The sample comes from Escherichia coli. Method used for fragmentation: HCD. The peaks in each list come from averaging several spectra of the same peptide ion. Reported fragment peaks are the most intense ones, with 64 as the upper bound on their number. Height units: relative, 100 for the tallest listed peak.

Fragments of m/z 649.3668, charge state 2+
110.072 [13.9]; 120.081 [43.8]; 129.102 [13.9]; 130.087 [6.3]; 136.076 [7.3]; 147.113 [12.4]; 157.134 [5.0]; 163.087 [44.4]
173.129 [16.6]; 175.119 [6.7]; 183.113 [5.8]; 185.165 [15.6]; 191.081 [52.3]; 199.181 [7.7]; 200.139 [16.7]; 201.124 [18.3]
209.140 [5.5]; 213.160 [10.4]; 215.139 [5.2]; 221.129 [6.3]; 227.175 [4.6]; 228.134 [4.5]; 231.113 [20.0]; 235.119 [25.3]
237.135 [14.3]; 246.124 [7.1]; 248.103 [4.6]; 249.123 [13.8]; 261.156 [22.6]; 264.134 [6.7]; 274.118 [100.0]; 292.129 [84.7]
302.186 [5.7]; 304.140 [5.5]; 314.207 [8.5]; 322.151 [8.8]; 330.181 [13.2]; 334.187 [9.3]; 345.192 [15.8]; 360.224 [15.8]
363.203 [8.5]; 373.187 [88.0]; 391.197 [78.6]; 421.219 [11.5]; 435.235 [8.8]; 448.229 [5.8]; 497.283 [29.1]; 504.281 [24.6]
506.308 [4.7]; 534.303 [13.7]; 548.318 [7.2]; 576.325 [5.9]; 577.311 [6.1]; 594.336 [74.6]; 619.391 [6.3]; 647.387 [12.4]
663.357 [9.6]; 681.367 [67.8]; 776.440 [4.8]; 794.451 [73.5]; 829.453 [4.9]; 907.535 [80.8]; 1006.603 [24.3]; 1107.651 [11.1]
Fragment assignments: y1 +K = 147.113; y2 +N = 261.156; y3 +V = 360.224; y4 +H = 497.283; y5 +P = 594.336; y6 +S = 681.367; y7 +I = 794.451; y8 +L = 907.535; y9 +V = 1006.603; y10 +T = 1107.651; b1 +[+43.0058]-F = 191.081; b2 +T = 292.129; b3 +V = 391.197; b4 +L = 504.281; y1-18 = 129.102; y1-17 = 130.087; y5-17 = 577.311; y6-18 = 663.357; y7-18 = 776.440; b2-18 = 274.118; b3-18 = 373.187; a1 = 163.087; a2 = 264.134; a3 = 363.203; int(TV-28) = 173.129; int(TV-18) = 183.113; int(VL-28) = 185.165; int(LI-28) = 199.181; int(TV) = 201.124; int(HV-28) = 209.140; int(VL) = 213.160; int(LI) = 227.175; int(PH) = 235.119; int(HV) = 237.135; int(SPH-18) = 304.140; int(TVL) = 314.207; int(SPH) = 322.151; int(PHV) = 334.187; int(SPHV) = 421.219; int(ISPH) = 435.235; int(PHVN) = 448.229; H immonium = 110.072; F immonium = 120.081
Best hit: [+43.0058]-FTVLISPHVNK
Probability: 0.99
Formula: C60H96N16O16
Theoretical neutral mass: 1296.7190 Da
Protein: Small ribosomal subunit protein uS10 (rpsJ, P0A7R5)
Order taken from the database: none